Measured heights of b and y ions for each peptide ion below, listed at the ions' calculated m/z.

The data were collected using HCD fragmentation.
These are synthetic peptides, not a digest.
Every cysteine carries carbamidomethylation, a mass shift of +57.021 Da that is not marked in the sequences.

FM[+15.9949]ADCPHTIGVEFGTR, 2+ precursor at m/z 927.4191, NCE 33
[1213.632, 100] [y11]
[1146.471, 4] [b10]
[1116.580, 32] [y10]
[979.521, 60] [y9]
[878.473, 45] [y8]
[765.389, 72] [y7]
[708.367, 7] [y6]
[609.299, 16] [y5]
[607.320, 20] [y11^2]
[558.793, 25] [y10^2]
[481.175, 10] [b4]
[480.257, 24] [y4]
[366.148, 5] [b3]
[333.188, 8] [y3]
[295.111, 23] [b2]
[276.167, 2] [y2]
[175.119, 10] [y1]

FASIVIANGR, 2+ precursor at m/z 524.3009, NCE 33
[900.526, 14] [y9]
[829.489, 73] [y8]
[742.457, 21] [y7]
[629.373, 100] [y6]
[530.305, 76] [y5]
[518.297, 1] [b5]
[419.229, 3] [b4]
[417.220, 38] [y4]
[346.183, 10] [y3]
[315.190, 1] [y6^2]
[306.145, 26] [b3]
[232.140, 4] [y2]
[219.113, 36] [b2]
[175.119, 18] [y1]

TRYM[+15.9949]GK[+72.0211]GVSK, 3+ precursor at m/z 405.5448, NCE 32
[981.482, 1] [b8]
[957.471, 1] [y8]
[882.414, 6] [b7]
[825.392, 4] [b6]
[794.408, 3] [y7]
[647.372, 32] [y6]
[625.276, 7] [b5]
[590.351, 11] [y5]
[568.255, 5] [b4]
[557.290, 8] [y9^2]
[534.761, 1] [b9^2]
[491.245, 5] [b8^2]
[479.239, 8] [y8^2]
[441.711, 5] [b7^2]
[421.219, 35] [b3]
[413.200, 9] [b6^2]
[390.235, 100] [y4]
[295.679, 4] [y5^2]
[284.631, 6] [b4^2]
[258.156, 44] [b2]
[234.145, 70] [y2]
[195.621, 1] [y4^2]
[167.110, 1] [y3^2]
[147.113, 41] [y1]

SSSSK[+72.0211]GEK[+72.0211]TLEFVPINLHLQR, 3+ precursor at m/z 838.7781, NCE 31
[1579.896, 1] [y13]
[1478.848, 1] [y12]
[1365.764, 3] [y11]
[1278.606, 6] [b11]
[1236.721, 8] [y10]
[1214.148, 1] [y20^2]
[1170.608, 4] [b20^2]
[1149.563, 4] [b10]
[1127.115, 2] [y18^2]
[1089.653, 8] [y9]
[1083.599, 1] [y17^2]
[1050.036, 2] [b18^2]
[1036.479, 3] [b9]
[990.584, 100] [y8]
[983.541, 2] [y16^2]
[955.031, 1] [y15^2]
[935.432, 3] [b8]
[893.532, 4] [y7]
[890.509, 1] [y14^2]
[811.401, 2] [b14^2]
[780.448, 16] [y6]
[762.875, 3] [b13^2]
[739.928, 2] [y12^2]
[735.316, 7] [b7]
[713.341, 1] [b12^2]
[666.405, 12] [y5]
[639.807, 1] [b11^2]
[606.273, 2] [b6]
[575.285, 6] [b10^2]
[553.320, 10] [y4]
[549.251, 3] [b5]
[545.330, 4] [y9^2]
[495.796, 29] [y8^2]
[447.269, 8] [y7^2]
[416.262, 11] [y3]
[390.727, 2] [y6^2]
[303.178, 5] [y2]
[175.119, 13] [y1]
[175.071, 9] [b2]

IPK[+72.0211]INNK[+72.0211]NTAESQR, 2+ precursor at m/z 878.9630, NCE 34
[1643.835, 11] [y13]
[1546.782, 20] [y12]
[1346.666, 61] [y11]
[1233.582, 100] [y10]
[1119.539, 30] [y9]
[1005.496, 20] [y8]
[822.421, 59] [y13^2]
[805.380, 33] [y7]
[691.337, 11] [y6]
[638.387, 9] [b5]
[590.289, 17] [y5]
[524.344, 9] [b4]
[411.260, 90] [b3]
[390.210, 28] [y3]
[211.144, 10] [b2]
[175.119, 47] [y1]

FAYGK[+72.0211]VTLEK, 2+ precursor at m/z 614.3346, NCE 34
[1080.594, 17] [y9]
[1009.556, 47] [y8]
[846.493, 59] [y7]
[789.472, 13] [y6]
[589.356, 24] [y5]
[505.282, 12] [y8^2]
[490.287, 27] [y4]
[389.239, 10] [y3]
[382.176, 51] [b3]
[295.181, 6] [y5^2]
[276.155, 16] [y2]
[219.113, 100] [b2]
[147.113, 72] [y1]

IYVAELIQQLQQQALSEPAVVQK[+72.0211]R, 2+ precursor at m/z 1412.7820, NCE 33
[1766.976, 11] [y15]
[1653.892, 14] [y14]
[1525.833, 17] [y13]
[1397.775, 17] [y12]
[1269.716, 29] [y11]
[1198.679, 22] [y10]
[1171.672, 5] [b10]
[1085.595, 55] [y9]
[1058.588, 15] [b9]
[998.563, 28] [y8]
[930.529, 11] [b8]
[869.520, 100] [y7]
[802.471, 15] [b7]
[701.430, 9] [y5]
[689.387, 36] [b6]
[602.362, 34] [y4]
[576.303, 23] [b5]
[503.294, 19] [y3]
[375.235, 8] [y2]
[277.155, 14] [b2]
[175.119, 13] [y1]